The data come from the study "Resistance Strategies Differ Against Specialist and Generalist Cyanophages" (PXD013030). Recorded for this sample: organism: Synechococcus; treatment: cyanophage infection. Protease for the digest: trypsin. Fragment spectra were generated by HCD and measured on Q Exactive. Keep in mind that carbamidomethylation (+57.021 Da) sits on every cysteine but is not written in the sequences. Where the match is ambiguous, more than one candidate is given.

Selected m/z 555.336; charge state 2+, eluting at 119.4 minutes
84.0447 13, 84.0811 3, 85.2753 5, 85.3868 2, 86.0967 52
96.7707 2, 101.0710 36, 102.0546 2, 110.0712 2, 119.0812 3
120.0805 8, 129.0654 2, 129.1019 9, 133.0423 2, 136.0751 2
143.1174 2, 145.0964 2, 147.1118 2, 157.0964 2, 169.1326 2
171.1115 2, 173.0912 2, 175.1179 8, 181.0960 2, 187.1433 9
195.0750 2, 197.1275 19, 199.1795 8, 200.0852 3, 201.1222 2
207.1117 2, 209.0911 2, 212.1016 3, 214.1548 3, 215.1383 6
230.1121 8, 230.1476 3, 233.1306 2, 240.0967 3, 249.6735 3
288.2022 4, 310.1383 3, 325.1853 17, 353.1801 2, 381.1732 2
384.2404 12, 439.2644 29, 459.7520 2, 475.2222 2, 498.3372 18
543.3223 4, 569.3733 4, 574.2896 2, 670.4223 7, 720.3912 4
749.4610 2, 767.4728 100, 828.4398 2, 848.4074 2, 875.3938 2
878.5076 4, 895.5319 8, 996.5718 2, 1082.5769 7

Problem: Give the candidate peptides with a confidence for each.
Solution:
1. ITQPTAPLIR: almost certain

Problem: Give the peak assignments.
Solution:
y7: 767.4728
imm. L/I: 86.0967
imm. Q: 101.0710
y8-H2O++: 439.2644
b2-H2O: 197.1275
y4: 498.3372
b3-H2O: 325.1853
imm. Q-NH3: 84.0447
y7++: 384.2404
a2: 187.1433
y8: 895.5319
internal-TQ: 230.1121
y1: 175.1179
y6: 670.4223
b2: 215.1383
y8-NH3: 878.5076
y5: 569.3733
y2: 288.2022
internal-TQ-H2O: 212.1016
y7-H2O: 749.4610
internal-TA: 173.0912
internal-TA-CO: 145.0964
y9: 996.5718

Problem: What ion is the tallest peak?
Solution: m/z 767.4728 represents y7, namely the last 7 residues (PTAPLIR), charge 1+.

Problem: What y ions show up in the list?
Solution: y1, y2, y4, y5, y6, y7, y8 and y9.